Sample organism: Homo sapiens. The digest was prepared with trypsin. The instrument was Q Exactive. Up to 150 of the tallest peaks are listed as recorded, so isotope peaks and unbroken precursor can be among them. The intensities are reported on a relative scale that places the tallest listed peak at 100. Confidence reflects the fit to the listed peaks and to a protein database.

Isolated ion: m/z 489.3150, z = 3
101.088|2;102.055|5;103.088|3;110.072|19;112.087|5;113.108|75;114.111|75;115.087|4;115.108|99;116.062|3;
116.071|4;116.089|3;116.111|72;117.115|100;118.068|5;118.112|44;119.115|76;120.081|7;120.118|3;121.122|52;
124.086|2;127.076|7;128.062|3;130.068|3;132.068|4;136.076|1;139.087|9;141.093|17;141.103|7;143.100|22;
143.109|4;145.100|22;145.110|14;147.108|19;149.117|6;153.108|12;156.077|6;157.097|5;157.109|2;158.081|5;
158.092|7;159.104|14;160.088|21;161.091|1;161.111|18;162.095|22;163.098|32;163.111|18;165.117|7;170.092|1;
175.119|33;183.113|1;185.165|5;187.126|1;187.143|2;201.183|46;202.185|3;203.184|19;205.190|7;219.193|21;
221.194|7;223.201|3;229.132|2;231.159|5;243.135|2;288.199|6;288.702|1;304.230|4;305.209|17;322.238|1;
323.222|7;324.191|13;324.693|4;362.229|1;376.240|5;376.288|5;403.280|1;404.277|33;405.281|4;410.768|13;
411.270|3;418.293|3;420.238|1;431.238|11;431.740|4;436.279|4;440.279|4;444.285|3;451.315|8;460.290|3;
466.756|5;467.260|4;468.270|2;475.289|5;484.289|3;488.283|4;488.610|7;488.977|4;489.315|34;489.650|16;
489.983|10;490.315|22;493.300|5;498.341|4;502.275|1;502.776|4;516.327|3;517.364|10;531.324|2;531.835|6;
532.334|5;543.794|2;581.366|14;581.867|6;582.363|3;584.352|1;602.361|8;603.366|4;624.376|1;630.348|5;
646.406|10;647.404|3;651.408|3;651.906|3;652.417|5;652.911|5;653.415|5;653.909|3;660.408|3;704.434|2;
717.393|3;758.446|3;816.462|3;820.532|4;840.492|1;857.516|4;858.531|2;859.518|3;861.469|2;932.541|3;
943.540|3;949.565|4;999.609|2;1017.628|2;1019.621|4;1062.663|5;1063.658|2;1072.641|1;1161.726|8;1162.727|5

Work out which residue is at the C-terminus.
Arginine (R).

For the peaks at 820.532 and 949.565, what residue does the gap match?
The observed gap, 129.033, agrees with the residue mass of glutamate (E), 129.043.

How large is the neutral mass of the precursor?
Subtract 1.00728 from the m/z and multiply the result by 3: 1464.923 Da.

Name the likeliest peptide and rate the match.
* [iTRAQ8plex]-VIENVK[iTRAQ8plex]R (fairly confident)

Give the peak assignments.
117.115 = reporter | 115.108 = reporter | 119.115 = reporter | 114.111 = reporter | 113.108 = reporter | 116.111 = reporter | 121.122 = reporter | 118.112 = reporter | 489.315 = precursor³⁺ | 404.277 = b1 | 175.119 = y1 | 489.650 = precursor³⁺ 13C | 410.768 = y4²⁺ | 646.406 = b3 | 517.364 = b2 | 489.983 = precursor³⁺ 13C2 | 158.092 = y1-NH3 | 531.835 = y6²⁺ | 1062.663 = y6 | 376.288 = a1 | 112.087 = imm(R-NH3) | 532.334 = y6²⁺ 13C | 475.289 = y5²⁺ | 102.055 = imm(E) | 405.281 = b1 13C | 820.532 = y4 | 949.565 = y5 | 411.270 = y4²⁺ 13C | 932.541 = y5-NH3 | 647.404 = b3 13C | 120.118 = reporter | 859.518 = b5 | 1063.658 = y6 13C | 157.109 = y1-H2O